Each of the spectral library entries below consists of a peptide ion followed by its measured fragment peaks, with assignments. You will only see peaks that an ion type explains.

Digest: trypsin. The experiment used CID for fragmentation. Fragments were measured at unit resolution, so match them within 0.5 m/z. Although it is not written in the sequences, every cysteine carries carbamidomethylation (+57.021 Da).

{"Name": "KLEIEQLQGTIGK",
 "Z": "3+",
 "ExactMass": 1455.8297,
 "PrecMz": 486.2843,
 "mz_array": [242.07, 302.17, 358.57, 371.26, 422.71, 427.72, 475.13, 480.22, 603.13, 604.13, 613.17, 618.33, 627.36, 741.16],
 "intensity_array": [11, 13, 19, 33, 22, 54, 100, 21, 55, 18, 16, 17, 13, 28],
 "annotation": ["b2", "y6(2+)", "y7(2+)", "b6(2+) or b3", "y8(2+)", "b7(2+)", "y5", "precursor-18(3+)", "y6", "y6 isotope", "b5", "b11-18(2+)", "b11(2+)", "b6"]}
ID confidence: confident, 99%

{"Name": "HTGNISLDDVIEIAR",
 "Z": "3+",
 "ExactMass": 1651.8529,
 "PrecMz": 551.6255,
 "mz_array": [246.01, 301.19, 353.00, 359.09, 360.12, 465.80, 477.15, 488.07, 489.05, 518.07, 522.97, 526.53, 574.26, 583.29, 601.14, 602.17, 638.83, 647.78, 695.39, 700.21, 704.26, 739.81, 815.17, 953.12],
 "intensity_array": [25, 15, 11, 32, 8, 8, 14, 71, 18, 13, 15, 99, 17, 83, 100, 37, 11, 50, 12, 8, 54, 53, 9, 11],
 "annotation": ["y2", "y5(2+)", "b7-18(2+)", "y3", "y3 isotope", "y8(2+)", "b9(2+)", "y4", "y4 isotope", "b10-17(2+) or b10-18(2+)", "b5", "b10(2+)", "b11-18(2+)", "b11(2+)", "y5", "y5 isotope", "b12-18(2+)", "b12(2+)", "b13-18(2+)", "y6", "b13(2+)", "b14(2+)", "y7", "b9"]}
ID confidence: confident, 99%